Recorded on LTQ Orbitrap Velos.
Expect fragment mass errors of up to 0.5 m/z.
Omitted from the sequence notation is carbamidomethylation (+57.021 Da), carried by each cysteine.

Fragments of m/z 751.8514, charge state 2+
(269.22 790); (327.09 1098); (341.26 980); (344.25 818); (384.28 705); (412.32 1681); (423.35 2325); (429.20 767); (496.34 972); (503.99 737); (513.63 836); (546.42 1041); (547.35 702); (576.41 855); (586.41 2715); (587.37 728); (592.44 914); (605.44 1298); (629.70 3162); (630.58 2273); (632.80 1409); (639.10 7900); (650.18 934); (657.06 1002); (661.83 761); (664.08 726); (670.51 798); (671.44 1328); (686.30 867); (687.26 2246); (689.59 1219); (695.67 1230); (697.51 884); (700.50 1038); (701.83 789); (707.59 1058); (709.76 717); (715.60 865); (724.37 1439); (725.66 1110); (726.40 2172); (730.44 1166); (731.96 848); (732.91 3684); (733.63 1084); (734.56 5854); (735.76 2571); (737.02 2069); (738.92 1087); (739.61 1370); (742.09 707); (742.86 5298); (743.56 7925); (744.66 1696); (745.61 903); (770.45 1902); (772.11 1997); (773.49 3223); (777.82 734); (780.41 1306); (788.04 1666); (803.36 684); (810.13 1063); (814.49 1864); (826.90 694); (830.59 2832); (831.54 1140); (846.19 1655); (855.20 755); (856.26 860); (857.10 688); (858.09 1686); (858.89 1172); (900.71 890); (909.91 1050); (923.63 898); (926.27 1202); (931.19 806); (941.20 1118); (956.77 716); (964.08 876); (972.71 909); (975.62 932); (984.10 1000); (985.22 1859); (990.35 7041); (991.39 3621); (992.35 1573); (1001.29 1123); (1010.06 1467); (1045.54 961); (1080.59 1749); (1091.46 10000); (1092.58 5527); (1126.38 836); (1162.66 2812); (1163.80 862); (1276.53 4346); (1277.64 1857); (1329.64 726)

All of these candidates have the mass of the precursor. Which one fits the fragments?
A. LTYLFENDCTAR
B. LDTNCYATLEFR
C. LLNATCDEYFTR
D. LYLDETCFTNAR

LLNATCDEYFTR, candidate C.

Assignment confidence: 99%
Fragment matches: 341.26 = b3; 384.28 = a4; 412.32 = b4; 423.35 = y3; 496.34 = b5-NH3; 546.42 = y8²⁺; 586.41 = y4; 587.37 = y4 iso1; 639.10 = y10²⁺; 695.67 = y11²⁺; 715.60 = y5; 742.86 = precursor-H2O²⁺; 770.45 = b7-H2O; 830.59 = y6; 831.54 = y6 iso1; 990.35 = y7; 991.39 = y7 iso1; 1080.59 = b9; 1091.46 = y8; 1092.58 = y8 iso1; 1162.66 = y9; 1163.80 = y9 iso1; 1276.53 = y10; 1277.64 = y10 iso1